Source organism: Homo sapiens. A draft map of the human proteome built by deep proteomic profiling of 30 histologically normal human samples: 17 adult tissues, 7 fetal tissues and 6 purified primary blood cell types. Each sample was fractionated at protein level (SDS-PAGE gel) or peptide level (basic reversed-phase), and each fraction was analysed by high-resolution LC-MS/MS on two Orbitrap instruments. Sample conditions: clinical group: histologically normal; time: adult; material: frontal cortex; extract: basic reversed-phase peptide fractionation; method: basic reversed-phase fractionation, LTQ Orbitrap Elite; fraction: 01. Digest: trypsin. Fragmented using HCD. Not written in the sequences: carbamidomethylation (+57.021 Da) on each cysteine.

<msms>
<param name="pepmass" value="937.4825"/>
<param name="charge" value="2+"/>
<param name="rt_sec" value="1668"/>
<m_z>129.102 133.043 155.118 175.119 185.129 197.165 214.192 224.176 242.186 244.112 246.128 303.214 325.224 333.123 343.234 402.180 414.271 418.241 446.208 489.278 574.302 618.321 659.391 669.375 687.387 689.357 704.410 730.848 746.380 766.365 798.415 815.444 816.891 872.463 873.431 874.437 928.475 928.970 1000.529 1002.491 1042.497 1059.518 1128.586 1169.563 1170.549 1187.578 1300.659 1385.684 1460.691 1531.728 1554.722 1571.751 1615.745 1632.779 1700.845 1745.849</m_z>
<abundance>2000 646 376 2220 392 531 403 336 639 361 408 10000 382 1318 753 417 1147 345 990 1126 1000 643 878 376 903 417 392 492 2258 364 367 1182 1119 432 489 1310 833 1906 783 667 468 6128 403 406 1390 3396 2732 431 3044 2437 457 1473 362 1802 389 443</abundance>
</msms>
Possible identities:
  KLTACLQGQQGAEADKR - firm, 99%
Elemental formula: C76H132N26O27S
Precursor error: +1.5 ppm
Explained intensity: 93%
Backbone bonds with an ion: 16 of 16
Observed mass: 1872.950 Da
Assignments:
immonium C(cam)	133.043
y1	175.119
a2	214.192
b2-H2O	224.176
b2	242.186
y2	303.214
b3-H2O	325.224
int TAC	333.123
b3	343.234
int CLQ	402.180
b4	414.271
y3	418.241
int LTAC	446.208
y4	489.278
b5	574.302
y5	618.321
a6	659.391
b6-H2O	669.375
b6	687.387
y6	689.357
y13^2	730.848
y7	746.380
y14^2	766.365
b7-NH3	798.415
b7	815.444
y15^2	816.891
b8	872.463
y16^2	873.431
y8	874.437
p-H2O^2	928.475
p-NH3^2	928.970
b9	1000.529
y9	1002.491
y10-NH3	1042.497
y10	1059.518
b10	1128.586
y11-H2O	1169.563
y11-NH3	1170.549
y11	1187.578
y12	1300.659
b13	1385.684
y13	1460.691
y14	1531.728
b15-NH3	1554.722
b15	1571.751
y15-NH3	1615.745
y15	1632.779
y16	1745.849